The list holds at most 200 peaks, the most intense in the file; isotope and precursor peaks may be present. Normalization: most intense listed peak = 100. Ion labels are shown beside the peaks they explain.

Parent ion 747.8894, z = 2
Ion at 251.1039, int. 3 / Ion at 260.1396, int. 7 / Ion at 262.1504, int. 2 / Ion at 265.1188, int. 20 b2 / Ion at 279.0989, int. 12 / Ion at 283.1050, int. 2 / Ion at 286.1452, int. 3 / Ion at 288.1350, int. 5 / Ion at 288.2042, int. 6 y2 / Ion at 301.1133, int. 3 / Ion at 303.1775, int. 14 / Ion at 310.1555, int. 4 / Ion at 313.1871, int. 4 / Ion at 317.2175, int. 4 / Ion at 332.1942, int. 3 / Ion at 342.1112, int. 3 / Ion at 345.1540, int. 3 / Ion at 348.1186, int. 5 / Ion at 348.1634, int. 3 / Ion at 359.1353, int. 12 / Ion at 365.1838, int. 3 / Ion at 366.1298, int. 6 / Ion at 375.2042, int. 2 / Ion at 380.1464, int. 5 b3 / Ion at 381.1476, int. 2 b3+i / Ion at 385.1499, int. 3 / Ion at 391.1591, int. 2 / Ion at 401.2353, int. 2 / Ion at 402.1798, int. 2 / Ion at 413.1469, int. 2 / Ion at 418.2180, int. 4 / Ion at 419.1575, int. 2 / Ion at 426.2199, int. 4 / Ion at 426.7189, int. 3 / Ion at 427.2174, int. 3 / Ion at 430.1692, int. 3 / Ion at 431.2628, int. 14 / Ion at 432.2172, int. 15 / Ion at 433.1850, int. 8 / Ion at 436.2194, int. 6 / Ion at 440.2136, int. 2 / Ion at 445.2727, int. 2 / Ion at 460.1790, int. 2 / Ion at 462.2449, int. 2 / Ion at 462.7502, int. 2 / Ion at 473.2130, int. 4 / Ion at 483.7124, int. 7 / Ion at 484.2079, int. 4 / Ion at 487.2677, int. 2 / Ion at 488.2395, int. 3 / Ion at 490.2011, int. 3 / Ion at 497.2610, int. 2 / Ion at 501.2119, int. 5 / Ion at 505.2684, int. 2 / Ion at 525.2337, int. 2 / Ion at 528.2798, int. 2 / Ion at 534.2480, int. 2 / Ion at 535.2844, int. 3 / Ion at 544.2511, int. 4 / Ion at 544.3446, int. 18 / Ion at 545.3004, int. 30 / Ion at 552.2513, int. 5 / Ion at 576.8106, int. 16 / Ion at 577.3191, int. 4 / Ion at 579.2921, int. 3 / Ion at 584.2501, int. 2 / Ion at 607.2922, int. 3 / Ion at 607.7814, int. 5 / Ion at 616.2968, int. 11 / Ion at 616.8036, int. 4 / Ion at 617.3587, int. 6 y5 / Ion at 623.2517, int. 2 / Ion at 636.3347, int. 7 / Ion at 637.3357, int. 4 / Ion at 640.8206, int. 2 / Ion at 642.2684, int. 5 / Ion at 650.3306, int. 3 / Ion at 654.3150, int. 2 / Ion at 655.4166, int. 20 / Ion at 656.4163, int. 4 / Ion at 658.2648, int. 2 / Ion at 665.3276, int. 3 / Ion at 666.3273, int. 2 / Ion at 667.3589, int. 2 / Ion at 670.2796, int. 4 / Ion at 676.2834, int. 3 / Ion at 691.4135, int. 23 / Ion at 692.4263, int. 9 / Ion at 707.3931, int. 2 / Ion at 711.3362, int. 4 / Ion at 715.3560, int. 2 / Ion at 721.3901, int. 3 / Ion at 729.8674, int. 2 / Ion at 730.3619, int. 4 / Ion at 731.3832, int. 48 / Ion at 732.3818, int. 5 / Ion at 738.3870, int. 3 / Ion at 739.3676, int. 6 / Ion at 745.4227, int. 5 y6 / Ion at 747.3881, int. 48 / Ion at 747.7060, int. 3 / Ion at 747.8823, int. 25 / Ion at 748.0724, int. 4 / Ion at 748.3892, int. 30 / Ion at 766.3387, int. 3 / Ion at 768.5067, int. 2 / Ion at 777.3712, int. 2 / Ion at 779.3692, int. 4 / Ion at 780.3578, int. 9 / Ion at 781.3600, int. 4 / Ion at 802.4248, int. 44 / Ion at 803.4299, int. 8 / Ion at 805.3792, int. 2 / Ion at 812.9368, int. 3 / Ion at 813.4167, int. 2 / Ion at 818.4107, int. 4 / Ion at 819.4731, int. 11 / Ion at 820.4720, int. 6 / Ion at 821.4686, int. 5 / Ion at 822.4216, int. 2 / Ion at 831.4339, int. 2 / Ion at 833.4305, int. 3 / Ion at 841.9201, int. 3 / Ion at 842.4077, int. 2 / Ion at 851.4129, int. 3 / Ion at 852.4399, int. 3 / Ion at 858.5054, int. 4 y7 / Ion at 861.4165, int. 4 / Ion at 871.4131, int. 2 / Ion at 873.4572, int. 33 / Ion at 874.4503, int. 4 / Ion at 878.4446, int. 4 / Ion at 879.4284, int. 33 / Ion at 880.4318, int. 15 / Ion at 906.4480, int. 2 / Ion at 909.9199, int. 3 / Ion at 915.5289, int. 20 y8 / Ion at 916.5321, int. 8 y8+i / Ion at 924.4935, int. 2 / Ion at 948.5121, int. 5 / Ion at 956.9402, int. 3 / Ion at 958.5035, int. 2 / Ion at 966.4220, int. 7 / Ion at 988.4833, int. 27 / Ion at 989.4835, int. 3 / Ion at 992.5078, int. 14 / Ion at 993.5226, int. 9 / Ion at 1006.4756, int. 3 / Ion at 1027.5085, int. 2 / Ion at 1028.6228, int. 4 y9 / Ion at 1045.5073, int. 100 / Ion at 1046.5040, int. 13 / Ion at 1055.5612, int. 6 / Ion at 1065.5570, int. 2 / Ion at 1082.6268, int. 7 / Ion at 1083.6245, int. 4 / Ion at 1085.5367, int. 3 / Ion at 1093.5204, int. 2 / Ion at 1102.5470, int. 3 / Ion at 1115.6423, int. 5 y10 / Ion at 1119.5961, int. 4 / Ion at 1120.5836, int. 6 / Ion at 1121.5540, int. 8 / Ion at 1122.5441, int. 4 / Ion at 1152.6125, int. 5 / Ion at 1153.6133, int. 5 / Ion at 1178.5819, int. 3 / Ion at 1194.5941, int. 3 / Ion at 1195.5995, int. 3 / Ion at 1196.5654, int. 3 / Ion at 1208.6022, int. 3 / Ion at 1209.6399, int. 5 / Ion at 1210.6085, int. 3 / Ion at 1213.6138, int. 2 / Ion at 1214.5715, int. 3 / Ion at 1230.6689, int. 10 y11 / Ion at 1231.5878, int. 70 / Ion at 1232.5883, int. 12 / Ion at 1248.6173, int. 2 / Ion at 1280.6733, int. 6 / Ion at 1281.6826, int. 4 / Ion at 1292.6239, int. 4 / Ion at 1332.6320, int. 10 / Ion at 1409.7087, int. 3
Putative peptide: TYDSLGLQTLDLR
Confidence: 0.90
Precursor error: -5.6 ppm
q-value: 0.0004
Species: Myxococcus xanthus
Looks chimeric with: YTWGDAAWLEQR (2+, m/z 748.35): y2 = 303.18 | b5 = 623.25 | y5 = 731.38 | y6 = 802.42 | y7 = 873.46 | y8 = 988.48 | y9 = 1045.51 | y10 = 1231.59 | y11 = 1332.63

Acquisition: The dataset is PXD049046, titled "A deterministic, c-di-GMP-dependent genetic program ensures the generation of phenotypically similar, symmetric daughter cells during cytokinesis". The sample derives from Myxococcus xanthus. Recorded for this sample: material: cells; treatment: biotin 100 µM and cephalexin 35 µg/ml; time: 4 h; medium: 1% CTT liquid medium; extract: streptavidin enrichment of biotinylated proteins, on-bead tryptic digest. enzyme=trypsin. The fragmentation method was HCD, and the measurements were made on Orbitrap Exploris 480.